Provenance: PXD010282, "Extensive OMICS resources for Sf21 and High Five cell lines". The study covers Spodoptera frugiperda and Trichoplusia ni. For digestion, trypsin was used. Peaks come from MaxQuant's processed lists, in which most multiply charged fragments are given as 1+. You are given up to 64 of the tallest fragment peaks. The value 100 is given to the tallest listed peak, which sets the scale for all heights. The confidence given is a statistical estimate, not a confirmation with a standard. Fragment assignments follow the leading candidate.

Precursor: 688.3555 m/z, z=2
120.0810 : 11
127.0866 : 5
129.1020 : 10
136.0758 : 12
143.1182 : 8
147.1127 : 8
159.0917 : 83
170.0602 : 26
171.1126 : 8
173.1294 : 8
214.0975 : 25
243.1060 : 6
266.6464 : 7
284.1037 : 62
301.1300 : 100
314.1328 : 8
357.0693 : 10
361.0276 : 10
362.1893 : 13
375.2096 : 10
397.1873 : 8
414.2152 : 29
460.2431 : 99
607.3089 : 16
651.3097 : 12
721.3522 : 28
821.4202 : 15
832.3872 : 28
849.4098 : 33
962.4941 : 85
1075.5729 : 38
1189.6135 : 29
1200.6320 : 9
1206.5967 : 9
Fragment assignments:
imm(F) 120.0810
y1-H2O 129.1020
y1 147.1127
imm(W) 159.0917
b2-NH3 284.1037
b2 301.1300
PTD internal 314.1328
b3-NH3 397.1873
b3 414.2152
y4 460.2431
y5 607.3089
y6 721.3522
y7-NH3 832.3872
y7 849.4098
y8 962.4941
y9 1075.5729
y10 1189.6135
Putative IDs: {"WNIIQNFPTDK": "very strong"}
Modifications: none
Elemental formula: C64H94N16O18
Theoretical neutral mass: 1374.6932 Da
Bonds covered: 8 of 10
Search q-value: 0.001
From protein: Uncharacterized protein LOC113494218 (LOC113494218, A0A7E5VIW9)
Residues: 484-494
Taxon: Trichoplusia ni